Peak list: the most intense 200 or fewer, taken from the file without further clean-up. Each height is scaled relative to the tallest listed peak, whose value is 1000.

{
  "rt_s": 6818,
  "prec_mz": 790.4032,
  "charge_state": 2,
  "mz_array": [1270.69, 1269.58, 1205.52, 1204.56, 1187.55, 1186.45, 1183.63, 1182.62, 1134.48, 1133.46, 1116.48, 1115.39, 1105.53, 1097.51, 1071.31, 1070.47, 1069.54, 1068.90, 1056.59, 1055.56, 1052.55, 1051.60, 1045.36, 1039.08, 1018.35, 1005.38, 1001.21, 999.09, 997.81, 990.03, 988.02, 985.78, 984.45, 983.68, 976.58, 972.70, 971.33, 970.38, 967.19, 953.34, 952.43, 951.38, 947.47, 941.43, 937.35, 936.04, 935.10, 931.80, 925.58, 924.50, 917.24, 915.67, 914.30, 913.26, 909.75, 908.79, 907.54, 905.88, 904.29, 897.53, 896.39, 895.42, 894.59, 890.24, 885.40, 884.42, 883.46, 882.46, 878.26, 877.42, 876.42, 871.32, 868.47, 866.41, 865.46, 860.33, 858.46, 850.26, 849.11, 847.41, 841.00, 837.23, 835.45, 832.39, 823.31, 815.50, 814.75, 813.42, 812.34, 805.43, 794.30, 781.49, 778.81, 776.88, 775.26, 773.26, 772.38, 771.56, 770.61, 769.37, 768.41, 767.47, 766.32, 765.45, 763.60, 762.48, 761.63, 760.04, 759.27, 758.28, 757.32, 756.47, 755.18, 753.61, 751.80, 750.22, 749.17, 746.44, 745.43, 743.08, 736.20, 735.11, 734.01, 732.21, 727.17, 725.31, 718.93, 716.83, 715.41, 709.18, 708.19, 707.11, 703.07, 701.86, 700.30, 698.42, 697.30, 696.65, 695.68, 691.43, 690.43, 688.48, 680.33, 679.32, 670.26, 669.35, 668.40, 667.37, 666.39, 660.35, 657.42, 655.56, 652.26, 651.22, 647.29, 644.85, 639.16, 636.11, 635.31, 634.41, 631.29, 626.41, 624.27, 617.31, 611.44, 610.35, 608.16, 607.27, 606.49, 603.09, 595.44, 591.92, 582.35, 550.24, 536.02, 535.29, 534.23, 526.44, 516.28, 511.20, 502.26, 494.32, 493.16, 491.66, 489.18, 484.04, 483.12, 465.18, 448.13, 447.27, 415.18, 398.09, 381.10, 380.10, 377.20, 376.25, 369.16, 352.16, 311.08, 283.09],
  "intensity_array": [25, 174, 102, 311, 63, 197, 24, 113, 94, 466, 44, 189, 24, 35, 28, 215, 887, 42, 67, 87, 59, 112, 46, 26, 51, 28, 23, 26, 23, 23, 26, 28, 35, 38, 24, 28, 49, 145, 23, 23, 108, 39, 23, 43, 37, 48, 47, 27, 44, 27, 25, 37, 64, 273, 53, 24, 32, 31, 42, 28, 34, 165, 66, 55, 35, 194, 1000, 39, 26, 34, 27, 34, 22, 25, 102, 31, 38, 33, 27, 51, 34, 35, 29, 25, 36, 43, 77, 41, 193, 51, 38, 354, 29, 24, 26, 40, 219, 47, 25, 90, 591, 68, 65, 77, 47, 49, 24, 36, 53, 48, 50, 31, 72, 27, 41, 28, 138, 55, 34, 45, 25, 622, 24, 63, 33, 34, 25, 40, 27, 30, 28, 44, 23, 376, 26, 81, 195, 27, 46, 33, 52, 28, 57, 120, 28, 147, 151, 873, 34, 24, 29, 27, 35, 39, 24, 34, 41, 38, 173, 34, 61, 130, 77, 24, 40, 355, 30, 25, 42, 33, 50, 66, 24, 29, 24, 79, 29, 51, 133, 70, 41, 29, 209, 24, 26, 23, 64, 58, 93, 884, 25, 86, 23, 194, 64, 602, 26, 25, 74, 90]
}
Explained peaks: y1 = 376.25 | y2 = 447.27 | y3 = 610.35 | y4 = 667.37 | y5 = 768.41 | y6 = 883.46 | y7 = 1069.54 | y8 = 1182.62 | y9 = 1269.58 | y9++ = 635.31 | b2 = 311.08 | b3 = 398.09 | b4 = 511.20 | b5 = 697.30 | b6 = 812.34 | b7 = 913.26 | b8 = 970.38 | b9 = 1133.46 | b10 = 1204.56 | y6-H2O = 865.46 | y7-H2O = 1051.60 | y9-H2O++ = 626.41 | b3-H2O = 380.10 | b4-H2O = 493.16 | b5-H2O = 679.32 | b6-H2O = 794.30 | b7-H2O = 895.42 | b8-H2O = 952.43 | b9-H2O = 1115.39 | b10-H2O = 1186.45 | a2 = 283.09 | prec-H2O++ = 781.49 | y1 iso1 = 377.20 | b3-H2O iso1 = 381.10 | y2 iso1 = 448.13 | b4-H2O iso1 = 494.32 | y3 iso1 = 611.44 | y4 iso1 = 668.40 | b5-H2O iso1 = 680.33 | b5 iso1 = 698.42 | y5 iso1 = 769.37 | b6 iso1 = 813.42 | y6 iso1 = 884.42 | b7-H2O iso1 = 896.39 | b7 iso1 = 914.30 | b8-H2O iso1 = 953.34 | b8 iso1 = 971.33 | y7 iso1 = 1070.47 | b9-H2O iso1 = 1116.48 | b9 iso1 = 1134.48 | y8 iso1 = 1183.63 | b10-H2O iso1 = 1187.55 | b10 iso1 = 1205.52 | y9 iso1 = 1270.69
Plausible peptides:
#1 FYSLWDTGYAK(tmt) [99%]
Modified residues: a TMT 6/10/11-plex tag on K11
Chemical formula: C74[13C]4H107N14[15N]O20
Monoisotopic mass: 1578.7921 Da
Explained intensity: 62%
Bonds covered: 9 of 10
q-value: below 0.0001
Precursor neutral mass: 1578.792 Da
Residues whose order the peaks leave open: F1-Y2

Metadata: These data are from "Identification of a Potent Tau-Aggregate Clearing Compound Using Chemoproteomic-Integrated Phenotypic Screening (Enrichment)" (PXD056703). Organism(s): Homo sapiens. Recorded for this sample: strain: SH-SY5Y; material: cell lysate; extract: streptavidin enrichment of probe-labelled proteins. Enzymatic digestion was performed using trypsin. Mass spectrometer: Orbitrap Fusion Lumos. Fragmentation method: CID. The fragment scans are low resolution (about ±0.5 m/z).